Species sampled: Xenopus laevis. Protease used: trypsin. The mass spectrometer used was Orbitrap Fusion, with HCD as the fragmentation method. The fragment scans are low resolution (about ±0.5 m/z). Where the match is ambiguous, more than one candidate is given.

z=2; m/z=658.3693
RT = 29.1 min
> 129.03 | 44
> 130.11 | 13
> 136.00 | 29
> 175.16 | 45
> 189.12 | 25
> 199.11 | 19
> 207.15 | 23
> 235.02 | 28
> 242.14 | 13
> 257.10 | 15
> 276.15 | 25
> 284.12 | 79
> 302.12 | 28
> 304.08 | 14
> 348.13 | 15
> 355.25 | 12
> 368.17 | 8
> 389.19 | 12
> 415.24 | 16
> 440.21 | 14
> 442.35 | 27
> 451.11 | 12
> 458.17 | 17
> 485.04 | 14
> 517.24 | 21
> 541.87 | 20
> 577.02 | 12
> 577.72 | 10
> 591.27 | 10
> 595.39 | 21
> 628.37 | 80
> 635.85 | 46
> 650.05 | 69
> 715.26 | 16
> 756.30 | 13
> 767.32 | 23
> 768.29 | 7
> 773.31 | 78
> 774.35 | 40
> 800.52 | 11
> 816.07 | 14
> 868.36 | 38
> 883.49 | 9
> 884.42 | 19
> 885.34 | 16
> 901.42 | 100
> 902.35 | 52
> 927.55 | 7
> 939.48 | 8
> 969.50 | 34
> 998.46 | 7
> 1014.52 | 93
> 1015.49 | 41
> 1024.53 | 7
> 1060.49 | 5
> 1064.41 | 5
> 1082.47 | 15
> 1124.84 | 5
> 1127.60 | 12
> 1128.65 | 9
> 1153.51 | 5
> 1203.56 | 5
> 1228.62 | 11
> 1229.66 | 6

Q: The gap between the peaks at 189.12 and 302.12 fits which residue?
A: A difference of 113.00 is observed; it matches leucine or isoleucine (L/I), residue mass 113.08.

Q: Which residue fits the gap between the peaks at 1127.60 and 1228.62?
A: Spacing 101.02 -> threonine (T), residue mass 101.05.

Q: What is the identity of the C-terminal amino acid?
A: Arginine (R).

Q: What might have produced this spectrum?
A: STILQQQQLTR
Certainty: very high

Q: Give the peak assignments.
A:
901.42: y7
1014.52: y8
284.12: b3-H2O
773.31: y6
902.35: y7 iso1
175.16: y1
1015.49: y8 iso1
774.35: y6 iso1
302.12: b3
442.35: y7-H2O^2+
276.15: y2
189.12: b2
517.24: y4
884.42: y7-NH3
415.24: b4
389.19: y3
451.11: y7^2+
1127.60: y9
1228.62: y10
1128.65: y9 iso1
927.55: b8
1229.66: y10 iso1